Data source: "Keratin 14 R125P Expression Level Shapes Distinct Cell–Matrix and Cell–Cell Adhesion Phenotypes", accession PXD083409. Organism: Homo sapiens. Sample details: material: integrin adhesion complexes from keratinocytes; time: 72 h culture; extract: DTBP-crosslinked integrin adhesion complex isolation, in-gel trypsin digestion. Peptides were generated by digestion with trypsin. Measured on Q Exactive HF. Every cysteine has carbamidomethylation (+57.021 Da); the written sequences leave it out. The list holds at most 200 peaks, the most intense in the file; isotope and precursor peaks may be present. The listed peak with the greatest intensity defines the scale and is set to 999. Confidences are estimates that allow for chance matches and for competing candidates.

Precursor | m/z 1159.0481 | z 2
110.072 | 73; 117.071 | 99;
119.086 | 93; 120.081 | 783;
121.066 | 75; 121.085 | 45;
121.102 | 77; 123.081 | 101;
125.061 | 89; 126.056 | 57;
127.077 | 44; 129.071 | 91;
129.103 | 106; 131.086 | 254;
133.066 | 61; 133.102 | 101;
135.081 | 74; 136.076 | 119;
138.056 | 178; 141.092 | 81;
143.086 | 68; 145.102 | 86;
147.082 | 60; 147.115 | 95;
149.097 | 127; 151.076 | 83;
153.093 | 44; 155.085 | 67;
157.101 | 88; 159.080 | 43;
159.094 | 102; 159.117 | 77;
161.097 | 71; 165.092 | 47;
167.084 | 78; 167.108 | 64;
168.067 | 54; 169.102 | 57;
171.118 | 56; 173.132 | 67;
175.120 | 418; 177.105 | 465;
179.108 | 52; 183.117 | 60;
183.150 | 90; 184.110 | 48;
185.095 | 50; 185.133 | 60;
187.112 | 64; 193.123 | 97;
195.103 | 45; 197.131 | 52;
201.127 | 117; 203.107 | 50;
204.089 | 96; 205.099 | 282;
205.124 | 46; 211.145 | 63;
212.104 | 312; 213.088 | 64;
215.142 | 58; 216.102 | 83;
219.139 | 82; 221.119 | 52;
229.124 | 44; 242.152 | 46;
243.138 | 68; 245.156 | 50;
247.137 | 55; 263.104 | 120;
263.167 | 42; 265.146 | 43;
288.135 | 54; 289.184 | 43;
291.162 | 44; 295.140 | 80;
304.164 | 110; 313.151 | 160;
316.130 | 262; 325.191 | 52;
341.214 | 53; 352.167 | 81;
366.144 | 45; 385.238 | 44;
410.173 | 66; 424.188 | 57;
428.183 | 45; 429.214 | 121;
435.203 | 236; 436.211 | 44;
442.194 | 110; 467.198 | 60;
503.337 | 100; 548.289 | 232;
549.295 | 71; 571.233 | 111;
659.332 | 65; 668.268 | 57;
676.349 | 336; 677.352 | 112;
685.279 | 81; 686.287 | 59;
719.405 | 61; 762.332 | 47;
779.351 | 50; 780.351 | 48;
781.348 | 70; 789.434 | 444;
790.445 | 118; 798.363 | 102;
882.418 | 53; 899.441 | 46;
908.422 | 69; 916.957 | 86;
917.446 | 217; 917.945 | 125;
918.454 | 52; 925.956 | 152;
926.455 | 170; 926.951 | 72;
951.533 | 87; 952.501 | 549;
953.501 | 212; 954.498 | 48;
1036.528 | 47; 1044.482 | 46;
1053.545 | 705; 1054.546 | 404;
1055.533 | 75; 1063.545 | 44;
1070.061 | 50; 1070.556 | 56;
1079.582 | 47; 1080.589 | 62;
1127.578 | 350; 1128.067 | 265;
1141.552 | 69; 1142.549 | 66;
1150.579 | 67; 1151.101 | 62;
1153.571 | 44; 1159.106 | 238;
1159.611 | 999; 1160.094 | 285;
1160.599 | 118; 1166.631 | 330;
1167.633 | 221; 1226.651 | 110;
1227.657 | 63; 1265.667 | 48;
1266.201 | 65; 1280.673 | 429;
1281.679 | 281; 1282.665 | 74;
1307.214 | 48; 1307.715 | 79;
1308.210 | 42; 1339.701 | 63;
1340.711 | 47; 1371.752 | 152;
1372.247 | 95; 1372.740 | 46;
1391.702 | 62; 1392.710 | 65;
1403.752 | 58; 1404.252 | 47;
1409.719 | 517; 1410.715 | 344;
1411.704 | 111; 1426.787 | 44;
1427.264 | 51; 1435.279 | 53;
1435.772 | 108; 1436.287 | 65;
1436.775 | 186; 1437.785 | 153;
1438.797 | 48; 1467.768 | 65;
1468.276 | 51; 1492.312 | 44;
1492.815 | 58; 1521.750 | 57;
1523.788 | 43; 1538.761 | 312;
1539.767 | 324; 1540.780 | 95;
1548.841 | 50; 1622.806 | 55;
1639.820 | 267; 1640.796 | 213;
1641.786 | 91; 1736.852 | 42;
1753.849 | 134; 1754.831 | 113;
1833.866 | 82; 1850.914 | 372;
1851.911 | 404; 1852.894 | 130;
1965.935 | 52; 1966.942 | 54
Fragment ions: 120.081 = imm(F), 121.085 = imm(F) M+1, 136.076 = imm(Y), 175.120 = y1, 177.105 = a2, 184.110 = int. PN-CO, 185.095 = int. DP-CO, 197.131 = int. LT-H2O, 205.099 = b2, 212.104 = int. PN, 213.088 = int. DP, 215.142 = int. LT, 242.152 = int. LQ, 263.104 = int. FD, 295.140 = int. PNT-H2O, 304.164 = y2, 313.151 = int. PNT, 352.167 = b3, 410.173 = int. FFD, 428.183 = int. DPNT, 435.203 = y3, 442.194 = int. PNTE, 467.198 = b4, 548.289 = y4, 549.295 = y4 M+1, 676.349 = y5, 677.352 = y5 M+1, 685.279 = int. PNTEEN, 686.287 = int. PNTEEN M+1, 789.434 = y6, 916.957 = y15-H2O++, 917.446 = y15-NH3++, 917.945 = y15-NH3++ M+1, 918.454 = y15-NH3++ M+2, 925.956 = y15++, 926.455 = y15++ M+1, 926.951 = y15++ M+2, 952.501 = y7, 953.501 = y7 M+1, 954.498 = y7 M+2, 1036.528 = y8-NH3, 1053.545 = y8, 1054.546 = y8 M+1, 1166.631 = y9, 1167.633 = y9 M+1, 1280.673 = y10, 1281.679 = y10 M+1, 1391.702 = y11-H2O, 1392.710 = y11-H2O M+1, 1409.719 = y11, 1410.715 = y11 M+1, 1538.761 = y12, 1539.767 = y12 M+1, 1540.780 = y12 M+2, 1639.820 = y13, 1753.849 = y14, 1833.866 = y15-NH3, 1850.914 = y15, 1851.911 = y15 M+1, 1965.935 = y16, 1966.942 = y16 M+1
Candidate: GFFDPNTEENLTYLQLMER (confidence 0.99)
Modifications: none; Source protein: Plectin (PLEC, Q15149); Residues: 4226-4244; Measured neutral mass: 2316.082 Da; Order not fixed by the main ion series: G1-F2